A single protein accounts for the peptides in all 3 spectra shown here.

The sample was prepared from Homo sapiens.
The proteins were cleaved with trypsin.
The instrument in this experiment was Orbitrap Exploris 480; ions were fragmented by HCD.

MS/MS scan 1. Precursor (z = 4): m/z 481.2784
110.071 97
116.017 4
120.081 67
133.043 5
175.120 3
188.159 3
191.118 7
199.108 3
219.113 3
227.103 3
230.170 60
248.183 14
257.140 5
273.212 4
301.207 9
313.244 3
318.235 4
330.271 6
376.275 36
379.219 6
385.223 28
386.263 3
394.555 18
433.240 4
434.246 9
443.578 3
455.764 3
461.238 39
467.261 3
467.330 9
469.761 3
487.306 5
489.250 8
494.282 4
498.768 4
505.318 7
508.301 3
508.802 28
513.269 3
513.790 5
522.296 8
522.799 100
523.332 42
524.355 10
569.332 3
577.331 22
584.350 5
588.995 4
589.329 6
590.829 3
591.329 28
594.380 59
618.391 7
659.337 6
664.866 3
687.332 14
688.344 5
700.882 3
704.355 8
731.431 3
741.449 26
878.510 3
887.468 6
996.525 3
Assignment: [+229.1629]-AC[+57.0215]PEK[+229.1629]HFAFK[+229.1629] [near certain]
Peak annotations:
522.799 → b5^2+
110.071 → imm. H
120.081 → imm. F
230.170 → whole tag
594.380 → y3
461.238 → b2
376.275 → y1
591.329 → b6^2+
741.449 → y4
394.555 → b6^3+
687.332 → b4
301.207 → b1
191.118 → int(FA-CO)
618.391 → y6^2+
659.337 → a4
513.790 → b5-H2O^2+
133.043 → imm. C(cam)
487.306 → int(EK[+229.1629])
273.212 → a1
433.240 → a2
443.578 → b7^3+
731.431 → y8^2+
878.510 → y5
219.113 → int(FA)
199.108 → int(PE-CO)
227.103 → int(PE)
664.866 → b7^2+
467.261 → b8^3+

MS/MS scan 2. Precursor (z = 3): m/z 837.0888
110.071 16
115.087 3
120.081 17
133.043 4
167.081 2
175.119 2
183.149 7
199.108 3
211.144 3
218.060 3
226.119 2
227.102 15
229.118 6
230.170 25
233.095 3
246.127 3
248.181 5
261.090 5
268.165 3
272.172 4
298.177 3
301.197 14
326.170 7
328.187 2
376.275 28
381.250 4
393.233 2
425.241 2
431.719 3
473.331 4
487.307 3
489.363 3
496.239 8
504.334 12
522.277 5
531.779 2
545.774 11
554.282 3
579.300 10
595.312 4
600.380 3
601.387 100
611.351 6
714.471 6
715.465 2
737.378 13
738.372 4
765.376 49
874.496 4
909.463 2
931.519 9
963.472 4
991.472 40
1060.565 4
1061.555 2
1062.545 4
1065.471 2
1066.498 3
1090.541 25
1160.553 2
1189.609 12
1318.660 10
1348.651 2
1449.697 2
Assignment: [+229.1629]-YEGWPEVVEMEGC[+57.0215]IPQK[+229.1629] [near certain]
Peak annotations:
601.387 → y3
765.376 → b4
991.472 → b6
376.275 → y1
230.170 → whole tag
1090.541 → b7
227.102 → int(PE)
301.197 → y3^2+
737.378 → a4
504.334 → y2
1189.609 → b8
579.300 → b3
1318.660 → b9
931.519 → y6
326.170 → int(PEV)
183.149 → int(IP-CO)
229.118 → int(EV)
714.471 → y4
261.090 → int(EM)
522.277 → b2
133.043 → imm. C(cam)
963.472 → a6
1060.565 → y7
874.496 → y5
1062.545 → a7
211.144 → int(IP)
199.108 → int(PE-CO)
218.060 → int(GC[+57.0215])
487.307 → y2-NH3
554.282 → int(PEVVE)
233.095 → int(EM-CO)
425.241 → int(PEVV)
393.233 → b1
1449.697 → b10
226.119 → int(PQ)
328.187 → int(EVV)

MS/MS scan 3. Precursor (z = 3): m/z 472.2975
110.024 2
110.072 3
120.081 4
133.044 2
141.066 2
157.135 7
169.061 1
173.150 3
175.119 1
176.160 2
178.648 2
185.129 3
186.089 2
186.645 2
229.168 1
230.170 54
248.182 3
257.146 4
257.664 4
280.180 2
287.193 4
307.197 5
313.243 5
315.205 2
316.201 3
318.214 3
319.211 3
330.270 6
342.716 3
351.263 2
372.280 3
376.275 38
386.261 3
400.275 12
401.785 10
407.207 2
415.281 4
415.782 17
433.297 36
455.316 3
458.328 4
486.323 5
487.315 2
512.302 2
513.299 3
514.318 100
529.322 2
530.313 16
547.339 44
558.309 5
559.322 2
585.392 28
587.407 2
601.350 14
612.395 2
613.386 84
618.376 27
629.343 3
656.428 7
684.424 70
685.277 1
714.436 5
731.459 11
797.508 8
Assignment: [+229.1629]-GINVALANGK[+229.1629] [near certain]
Peak annotations:
514.318 → b3
613.386 → b4
684.424 → b5
230.170 → whole tag
547.339 → y3
376.275 → y1
433.297 → y2
585.392 → a4
618.376 → y4
530.313 → y3-NH3
601.350 → y4-NH3
400.275 → b2
731.459 → y5
797.508 → b6
656.428 → a5
486.323 → a3
714.436 → y5-NH3
287.193 → b1
185.129 → int(AL)
372.280 → a2
186.089 → int(AN)

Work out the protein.
Protein FAM3C (FAM3C, Q92520).

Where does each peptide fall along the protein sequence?
ACPEKHFAFK (63-72), GINVALANGK (103-112), YEGWPEVVEMEGCIPQK (209-225).

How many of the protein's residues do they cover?
37/227 residues (16%).